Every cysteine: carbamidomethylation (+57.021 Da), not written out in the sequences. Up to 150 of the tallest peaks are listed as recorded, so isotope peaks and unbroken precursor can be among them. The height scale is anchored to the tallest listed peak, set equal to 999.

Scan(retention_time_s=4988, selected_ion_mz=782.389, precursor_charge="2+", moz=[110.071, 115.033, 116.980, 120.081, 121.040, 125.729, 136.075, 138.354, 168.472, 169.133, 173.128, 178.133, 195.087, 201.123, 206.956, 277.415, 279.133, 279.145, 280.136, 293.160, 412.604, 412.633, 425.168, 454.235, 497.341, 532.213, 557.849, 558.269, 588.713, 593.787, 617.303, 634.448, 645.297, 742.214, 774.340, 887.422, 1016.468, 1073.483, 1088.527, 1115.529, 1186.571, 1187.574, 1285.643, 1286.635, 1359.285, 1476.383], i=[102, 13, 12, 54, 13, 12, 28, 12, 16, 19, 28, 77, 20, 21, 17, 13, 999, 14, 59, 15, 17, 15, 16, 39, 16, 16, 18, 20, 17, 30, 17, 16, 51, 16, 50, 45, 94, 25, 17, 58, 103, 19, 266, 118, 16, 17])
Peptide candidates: {"LSSGHYELEVAVPY": "99%"}
Neutral mass: 1562.763 Da
Residues the ladder does not order: L1-S2, S3-Y6, P13-Y14
Fragment matches:
| m/z | ion |
|---|---|
| 279.133 | y2 +PY |
| 201.123 | b2 +LS |
| 645.297 | b6 |
| 774.340 | b7 +E |
| 887.422 | b8 +L |
| 1016.468 | b9 +E |
| 1115.529 | b10 +V |
| 558.269 | b10(2+) |
| 1186.571 | b11 +A |
| 593.787 | b11(2+) |
| 1285.643 | b12 +V |
| 173.128 | a2 |
| 617.303 | a6 |
| 195.087 | internal GH |
| 110.071 | imm(H) |
| 136.075 | imm(Y) |
| 280.136 | y2 iso1 |
| 1187.574 | b11 iso1 |

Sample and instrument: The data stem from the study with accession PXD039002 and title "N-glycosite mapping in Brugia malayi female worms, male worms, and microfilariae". Species of origin: Brugia malayi. Sample details: material: whole worms; time: adult female; treatment: PNGase F deglycosylation in 18O water; extract: total tryptic peptides (no enrichment). Proteins were proteolysed with trypsin. Setup: Q Exactive, HCD.